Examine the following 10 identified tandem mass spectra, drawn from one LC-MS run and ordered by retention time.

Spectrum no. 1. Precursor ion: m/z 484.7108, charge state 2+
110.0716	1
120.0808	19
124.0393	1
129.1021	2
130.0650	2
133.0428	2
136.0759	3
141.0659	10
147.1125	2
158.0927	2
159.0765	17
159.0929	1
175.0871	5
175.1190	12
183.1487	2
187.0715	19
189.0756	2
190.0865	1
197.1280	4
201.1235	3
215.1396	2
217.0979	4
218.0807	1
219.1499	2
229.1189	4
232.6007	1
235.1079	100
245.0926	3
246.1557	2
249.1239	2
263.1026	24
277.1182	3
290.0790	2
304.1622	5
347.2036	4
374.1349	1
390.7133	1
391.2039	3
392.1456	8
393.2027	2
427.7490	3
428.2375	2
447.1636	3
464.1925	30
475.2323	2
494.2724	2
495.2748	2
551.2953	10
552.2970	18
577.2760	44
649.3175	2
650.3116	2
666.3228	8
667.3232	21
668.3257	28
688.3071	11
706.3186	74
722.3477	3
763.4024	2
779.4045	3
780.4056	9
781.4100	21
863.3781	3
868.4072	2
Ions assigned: 175.1190 is y1 +R, 304.1622 is y2 +E, 464.1925 is y3 +C(+57.02), 577.2760 is y4 +I, 706.3186 is y5 +E, 263.1026 is b2 +DF, 392.1456 is b3 +E, 158.0927 is y1-NH3, 447.1636 is y3-NH3, 688.3071 is y5-H2O, 245.0926 is b2-H2O, 374.1349 is b3-H2O, 235.1079 is a2, 249.1239 is int FE-CO, 277.1182 is int FE, 290.0790 is int C(+57.02)E, 120.0808 is Imm-F, 133.0428 is Imm-C(cam)
Suggested sequence: DFEIC(+57.02)ER
Posterior probability: 99%
Mods: carbamidomethylation on C5

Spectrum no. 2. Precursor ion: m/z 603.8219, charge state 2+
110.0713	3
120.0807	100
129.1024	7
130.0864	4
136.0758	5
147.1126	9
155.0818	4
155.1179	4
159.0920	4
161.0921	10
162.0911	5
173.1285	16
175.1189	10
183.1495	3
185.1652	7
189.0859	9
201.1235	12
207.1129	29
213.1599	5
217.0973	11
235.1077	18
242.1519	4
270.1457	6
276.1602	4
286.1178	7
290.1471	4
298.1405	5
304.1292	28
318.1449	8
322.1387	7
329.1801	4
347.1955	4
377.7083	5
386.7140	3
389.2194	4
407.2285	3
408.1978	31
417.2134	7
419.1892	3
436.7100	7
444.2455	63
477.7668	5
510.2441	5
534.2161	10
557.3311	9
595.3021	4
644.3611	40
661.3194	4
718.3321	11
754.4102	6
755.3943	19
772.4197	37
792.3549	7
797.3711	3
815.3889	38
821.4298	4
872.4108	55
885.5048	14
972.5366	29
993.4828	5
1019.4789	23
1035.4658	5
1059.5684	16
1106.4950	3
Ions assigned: 147.1126 is y1 +K, 347.1955 is y3 +AE, 444.2455 is y4 +P, 557.3311 is y5 +L, 644.3611 is y6 +S, 772.4197 is y7 +Q, 386.7140 is y7++, 885.5048 is y8 +L, 972.5366 is y9 +S, 1059.5684 is y10 +S, 235.1077 is b2 +FS, 322.1387 is b3 +S, 129.1024 is y1-H2O, 130.0864 is y1-NH3, 329.1801 is y3-H2O, 754.4102 is y7-H2O, 755.3943 is y7-NH3, 377.7083 is y7-H2O++, 477.7668 is y9-H2O++, 217.0973 is b2-H2O, 304.1292 is b3-H2O, 417.2134 is b4-H2O, 207.1129 is a2, 173.1285 is int SL-CO, 201.1235 is int SL, 242.1519 is int LQ, 298.1405 is int PAE, 120.0807 is Imm-F
Suggested sequence: FSSLQSLPAEK
Posterior probability: 99%
Mods: none
Probably mixed in: TSFGPLADEDR/2 at m/z 604.28, with 175.1189 is y1, 189.0859 is b2, 290.1471 is y2, 419.1892 is y3, 534.2161 is y4, 718.3321 is y6, 815.3889 is y7, 872.4108 is y8, 1019.4789 is y9

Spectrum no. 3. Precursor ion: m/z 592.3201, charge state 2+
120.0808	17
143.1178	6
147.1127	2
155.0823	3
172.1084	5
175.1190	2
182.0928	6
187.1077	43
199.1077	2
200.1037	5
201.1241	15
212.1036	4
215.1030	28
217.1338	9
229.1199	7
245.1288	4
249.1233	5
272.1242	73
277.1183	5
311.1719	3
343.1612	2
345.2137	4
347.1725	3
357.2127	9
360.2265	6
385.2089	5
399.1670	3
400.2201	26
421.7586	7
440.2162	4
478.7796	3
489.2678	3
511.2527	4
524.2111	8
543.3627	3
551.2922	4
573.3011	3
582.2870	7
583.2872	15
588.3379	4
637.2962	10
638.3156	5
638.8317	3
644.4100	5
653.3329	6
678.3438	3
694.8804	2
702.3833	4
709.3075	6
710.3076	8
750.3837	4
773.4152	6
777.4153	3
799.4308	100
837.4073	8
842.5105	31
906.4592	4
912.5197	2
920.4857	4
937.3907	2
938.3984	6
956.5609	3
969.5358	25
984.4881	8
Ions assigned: 147.1127 is y1 +K, 360.2265 is y4 +AAA, 489.2678 is y5 +E, 588.3379 is y6 +V, 702.3833 is y7 +N, 799.4308 is y8 +P, 400.2201 is y8++, 912.5197 is y9 +L, 969.5358 is y10 +G, 215.1030 is b2 +DV, 272.1242 is b3 +G, 385.2089 is b4 +L, 201.1241 is y2-NH3, 678.3438 is b7-NH3, 187.1077 is a2, 357.2127 is a4, 212.1036 is int PN, 229.1199 is int VE, 311.1719 is int PNV, 343.1612 is int NVE, 440.2162 is int PNVE, 511.2527 is int PNVEA, 582.2870 is int PNVEAA
Suggested sequence: DVGLPNVEAAAK
Posterior probability: 99%
Mods: none
Probably mixed in: QAFSLIDM(+15.99)SR/2 at m/z 592.29, with 175.1190 is y1, 200.1037 is b2, 347.1725 is b3, 524.2111 is y4, 637.2962 is y5, 750.3837 is y6, 984.4881 is y8

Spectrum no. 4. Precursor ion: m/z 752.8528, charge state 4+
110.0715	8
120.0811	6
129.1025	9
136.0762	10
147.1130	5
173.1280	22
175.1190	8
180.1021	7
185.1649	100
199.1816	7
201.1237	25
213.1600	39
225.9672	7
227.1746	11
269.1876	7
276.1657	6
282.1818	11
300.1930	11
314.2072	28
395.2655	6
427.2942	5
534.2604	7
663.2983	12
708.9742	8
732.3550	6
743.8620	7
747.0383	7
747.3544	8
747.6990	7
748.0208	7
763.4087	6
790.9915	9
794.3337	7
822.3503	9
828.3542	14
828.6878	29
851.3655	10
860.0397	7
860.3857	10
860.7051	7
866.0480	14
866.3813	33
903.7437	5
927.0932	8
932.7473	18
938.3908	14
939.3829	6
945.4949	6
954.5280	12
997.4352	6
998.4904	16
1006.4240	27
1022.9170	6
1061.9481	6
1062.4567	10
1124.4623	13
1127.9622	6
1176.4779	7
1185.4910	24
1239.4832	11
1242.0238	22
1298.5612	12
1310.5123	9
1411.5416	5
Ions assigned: 175.1190 is y1 +R, 276.1657 is y2 +T, 534.2604 is y4 +EE, 663.2983 is y5 +E, 794.3337 is y6 +M, 851.3655 is y7 +G, 938.3908 is y8 +S, 1124.4623 is y10 +GE, 1239.4832 is y11 +D, 1310.5123 is y12 +A, 1411.5416 is y13 +T, 1006.4240 is y18++, 1127.9622 is y20++ +DQ, 1185.4910 is y21++ +D, 1242.0238 is y22++ +L, 828.3542 is y22+++, 1298.5612 is y23++ +L, 866.0480 is y23+++, 903.7437 is y24+++ +L, 932.7473 is y25+++ +S, 213.1600 is b2 +LV, 300.1930 is b3 +S, 997.4352 is y18-H2O++, 1061.9481 is y19-NH3++, 1176.4779 is y21-H2O++, 282.1818 is b3-H2O, 395.2655 is b4-H2O, 185.1649 is a2, 173.1280 is int SL-CO, 199.1816 is int LL-CO, 201.1237 is int SL, 227.1746 is int LL, 314.2072 is int SLL, 427.2942 is int SLLL, 110.0715 is Imm-H, 828.6878 is y22+++ M+1, 866.3813 is y23+++ M+1, 1062.4567 is y19-NH3++ M+1
Suggested sequence: LVSLLLDDQPHTQHTADGESGMEEETR
Posterior probability: 99%
Mods: none

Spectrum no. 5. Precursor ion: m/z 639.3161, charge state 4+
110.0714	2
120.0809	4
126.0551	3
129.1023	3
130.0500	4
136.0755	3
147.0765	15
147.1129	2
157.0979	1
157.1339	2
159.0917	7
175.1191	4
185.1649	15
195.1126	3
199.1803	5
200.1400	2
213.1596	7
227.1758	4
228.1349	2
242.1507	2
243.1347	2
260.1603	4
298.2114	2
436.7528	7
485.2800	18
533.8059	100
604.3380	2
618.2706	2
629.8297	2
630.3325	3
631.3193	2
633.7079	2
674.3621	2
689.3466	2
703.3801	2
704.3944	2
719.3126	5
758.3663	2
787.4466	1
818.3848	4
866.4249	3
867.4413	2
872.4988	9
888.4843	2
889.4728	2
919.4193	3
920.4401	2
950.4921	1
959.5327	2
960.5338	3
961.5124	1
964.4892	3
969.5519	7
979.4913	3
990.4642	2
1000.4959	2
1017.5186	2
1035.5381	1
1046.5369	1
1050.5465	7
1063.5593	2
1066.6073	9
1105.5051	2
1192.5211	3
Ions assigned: 147.1129 is y1 +K, 618.2706 is y5, 719.3126 is y6 +T, 818.3848 is y7 +V, 919.4193 is y8 +T, 990.4642 is y9 +A, 1105.5051 is y10 +D, 1192.5211 is y11 +S, 213.1596 is b2 +IV, 950.4921 is b9, 1063.5593 is b10 +L, 129.1023 is y1-H2O, 185.1649 is a2, 110.0714 is Imm-H, 159.0917 is Imm-W
Suggested sequence: IVGAPM(+15.99)HDLLLWSDATVTSC(+57.02)HSK
Posterior probability: 99%
Mods: oxidation on M6 and carbamidomethylation on C20

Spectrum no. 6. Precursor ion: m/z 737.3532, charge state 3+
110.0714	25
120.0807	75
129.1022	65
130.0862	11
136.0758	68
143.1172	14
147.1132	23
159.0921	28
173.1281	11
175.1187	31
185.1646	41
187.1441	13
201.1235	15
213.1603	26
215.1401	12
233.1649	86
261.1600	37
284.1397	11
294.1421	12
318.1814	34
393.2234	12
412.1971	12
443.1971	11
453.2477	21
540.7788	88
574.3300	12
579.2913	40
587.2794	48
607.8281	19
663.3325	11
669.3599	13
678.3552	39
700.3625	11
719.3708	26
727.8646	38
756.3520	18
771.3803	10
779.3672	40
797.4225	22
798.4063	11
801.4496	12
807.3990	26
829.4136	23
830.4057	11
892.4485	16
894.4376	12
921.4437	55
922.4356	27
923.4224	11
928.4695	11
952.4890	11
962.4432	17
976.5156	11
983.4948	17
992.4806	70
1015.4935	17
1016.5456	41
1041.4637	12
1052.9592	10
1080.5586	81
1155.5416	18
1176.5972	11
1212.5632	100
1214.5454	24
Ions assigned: 147.1132 is y1 +K, 669.3599 is y5, 797.4225 is y6 +Q, 983.4948 is y7 +W, 1080.5586 is y8 +P, 540.7788 is y8++, 663.3325 is y11++ +SSA, 727.8646 is y12++ +E, 213.1603 is b2 +IV, 756.3520 is b8, 129.1022 is y1-H2O, 130.0862 is y1-NH3, 1041.4637 is b11-H2O, 185.1646 is a2, 412.1971 is int PWQ, 136.0758 is Imm-Y, 159.0921 is Imm-W
Suggested sequence: IVGGNDAEESSAPWQVM(+15.99)LYK
Posterior probability: 90%
Mods: oxidation on M17
Probably mixed in: FLGYANEVGEAFR/2 at m/z 736.86, with 175.1187 is y1, 261.1600 is b2, 318.1814 is b3, 393.2234 is y3, 579.2913 is y5, 678.3552 is y6, 807.3990 is y7, 894.4376 is b8, 921.4437 is y8, 992.4806 is y9, 1155.5416 is y10, 1212.5632 is y11

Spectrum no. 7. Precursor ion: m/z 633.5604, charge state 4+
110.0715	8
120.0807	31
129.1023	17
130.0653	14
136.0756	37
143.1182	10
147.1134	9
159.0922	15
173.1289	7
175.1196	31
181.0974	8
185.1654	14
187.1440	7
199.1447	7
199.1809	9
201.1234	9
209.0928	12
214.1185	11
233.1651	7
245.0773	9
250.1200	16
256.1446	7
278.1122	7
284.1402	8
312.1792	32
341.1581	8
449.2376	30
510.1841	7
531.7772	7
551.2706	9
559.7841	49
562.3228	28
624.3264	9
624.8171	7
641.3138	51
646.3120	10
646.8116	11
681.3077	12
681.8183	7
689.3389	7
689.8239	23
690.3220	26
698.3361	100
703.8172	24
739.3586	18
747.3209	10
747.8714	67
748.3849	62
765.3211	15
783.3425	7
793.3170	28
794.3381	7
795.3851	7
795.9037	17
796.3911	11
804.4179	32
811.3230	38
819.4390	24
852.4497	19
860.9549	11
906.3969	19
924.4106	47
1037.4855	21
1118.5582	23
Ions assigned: 175.1196 is y1 +R, 312.1792 is y2 +H, 449.2376 is y3 +H, 562.3228 is y4 +L, 819.4390 is y6 +AW, 1118.5582 is y9 +GNQ, 559.7841 is y9++, 641.3138 is y10++ +Y, 698.3361 is y11++ +N, 747.8714 is y12++ +V, 804.4179 is y13++ +L, 860.9549 is y14++ +L, 811.3230 is b7, 924.4106 is b8 +L, 1037.4855 is b9 +L, 551.2706 is y9-NH3++, 689.8239 is y11-NH3++, 739.3586 is y12-NH3++, 795.9037 is y13-NH3++, 852.4497 is y14-NH3++, 209.0928 is b2-H2O, 510.1841 is b5-H2O, 793.3170 is b7-H2O, 906.3969 is b8-H2O, 214.1185 is int VN, 245.0773 is int DE, 250.1200 is int NY-CO, 256.1446 is int PW-CO, 278.1122 is int NY, 284.1402 is int PW, 341.1581 is int GPW, 110.0715 is Imm-H, 136.0756 is Imm-Y, 159.0922 is Imm-W, 690.3220 is y11-NH3++ M+1
Suggested sequence: EPDEGPWLLVNYGNQAWLHHR
Posterior probability: 99%
Mods: none

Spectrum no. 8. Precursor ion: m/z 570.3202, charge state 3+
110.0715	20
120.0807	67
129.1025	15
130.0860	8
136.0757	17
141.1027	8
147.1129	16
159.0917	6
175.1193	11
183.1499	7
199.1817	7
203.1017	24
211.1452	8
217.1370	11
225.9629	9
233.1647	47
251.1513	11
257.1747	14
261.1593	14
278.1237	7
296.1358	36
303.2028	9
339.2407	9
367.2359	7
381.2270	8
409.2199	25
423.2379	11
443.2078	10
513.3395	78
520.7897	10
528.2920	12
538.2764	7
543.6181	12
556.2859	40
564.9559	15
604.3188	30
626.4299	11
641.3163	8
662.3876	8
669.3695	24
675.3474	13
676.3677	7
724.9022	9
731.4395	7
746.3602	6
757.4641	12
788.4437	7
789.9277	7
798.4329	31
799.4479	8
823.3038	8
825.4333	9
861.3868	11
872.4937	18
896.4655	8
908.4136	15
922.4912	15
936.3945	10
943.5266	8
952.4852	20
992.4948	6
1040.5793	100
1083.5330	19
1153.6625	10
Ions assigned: 147.1129 is y1 +K, 303.2028 is y3 +GV, 513.3395 is y5 +PL, 257.1747 is y5++, 626.4299 is y6 +L, 757.4641 is y7 +M, 872.4937 is y8 +D, 943.5266 is y9 +A, 1040.5793 is y10 +P, 520.7897 is y10++, 1153.6625 is y11 +L, 724.9022 is y14++ +GTH, 798.4329 is y15++ +F, 261.1593 is b2 +IF, 556.2859 is b5 +GTH, 669.3695 is b6 +L, 952.4852 is b9 +PAD, 1083.5330 is b10 +M, 129.1025 is y1-H2O, 130.0860 is y1-NH3, 789.9277 is y15-NH3++, 538.2764 is b5-H2O, 233.1647 is a2, 528.2920 is a5, 183.1499 is int LP-CO, 211.1452 is int LP, 251.1513 is int HL, 278.1237 is int GTH-H2O, 296.1358 is int GTH, 367.2359 is int PLGV, 409.2199 is int GTHL, 110.0715 is Imm-H, 120.0807 is Imm-F
Suggested sequence: IFGTHLPADMLPLGVK
Posterior probability: 99%
Mods: none

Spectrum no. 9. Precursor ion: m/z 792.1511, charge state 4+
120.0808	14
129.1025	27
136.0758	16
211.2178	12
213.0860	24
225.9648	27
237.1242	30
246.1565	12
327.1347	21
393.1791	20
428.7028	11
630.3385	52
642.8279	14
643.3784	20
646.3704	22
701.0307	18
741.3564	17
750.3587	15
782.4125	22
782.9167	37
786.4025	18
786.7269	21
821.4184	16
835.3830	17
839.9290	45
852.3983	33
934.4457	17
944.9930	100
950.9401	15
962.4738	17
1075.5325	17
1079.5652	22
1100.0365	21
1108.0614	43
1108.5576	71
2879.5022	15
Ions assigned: 643.3784 is y7, 782.4125 is y15++, 839.9290 is y16++ +D, 944.9930 is y18++ +PL, 630.3385 is y18+++, 701.0307 is y20+++ +PD, 1079.5652 is y21++ +G, 1108.0614 is y22++ +G, 393.1791 is b3 +TYQ, 852.3983 is b7, 129.1025 is y1-H2O, 934.4457 is b8-NH3, 237.1242 is a2, 213.0860 is int PD, 120.0808 is Imm-F, 136.0758 is Imm-Y, 782.9167 is y15++ M+1, 1108.5576 is y22++ M+1
Suggested sequence: TYQLTNMVGGPDPLDGTDIHLHFPAGAVTK
Posterior probability: 90%
Mods: none

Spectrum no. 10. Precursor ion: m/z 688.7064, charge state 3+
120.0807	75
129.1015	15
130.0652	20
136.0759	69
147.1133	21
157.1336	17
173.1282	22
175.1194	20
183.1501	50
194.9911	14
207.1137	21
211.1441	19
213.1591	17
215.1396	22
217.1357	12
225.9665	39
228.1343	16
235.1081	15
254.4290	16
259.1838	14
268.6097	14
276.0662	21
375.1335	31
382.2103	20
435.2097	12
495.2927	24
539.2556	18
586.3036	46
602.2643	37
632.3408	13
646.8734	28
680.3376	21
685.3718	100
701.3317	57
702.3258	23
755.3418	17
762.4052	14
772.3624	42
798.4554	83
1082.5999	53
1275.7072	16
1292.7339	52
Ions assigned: 175.1194 is y1 +R, 586.3036 is y4 +TFY, 685.3718 is y5 +V, 798.4554 is y6 +I, 1082.5999 is y9 +GNL, 1292.7339 is y11 +PI, 646.8734 is y11++, 276.0662 is b2 +C(+57.02)D, 375.1335 is b3 +V, 602.2643 is b5 +LN, 701.3317 is b6 +V, 772.3624 is b7 +A, 1275.7072 is y11-NH3, 755.3418 is b7-NH3, 183.1501 is int PI-CO, 211.1441 is int PI, 213.1591 is int VL, 228.1343 is int LN, 382.2103 is int NVAP, 495.2927 is int PIGNL, 120.0807 is Imm-F, 136.0759 is Imm-Y
Suggested sequence: C(+57.02)DVLNVAPIGNLIVTFYR
Posterior probability: 99%
Mods: carbamidomethylation on C1

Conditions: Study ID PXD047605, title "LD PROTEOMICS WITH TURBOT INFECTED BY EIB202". The sample comes from Scophthalmus maximus. Sample conditions: material: liver lipid droplets; time: 48 hours post-injection; treatment: PBS injection (control). The proteins had been digested by trypsin. MS2 spectra: HCD, acquired on Q Exactive HF.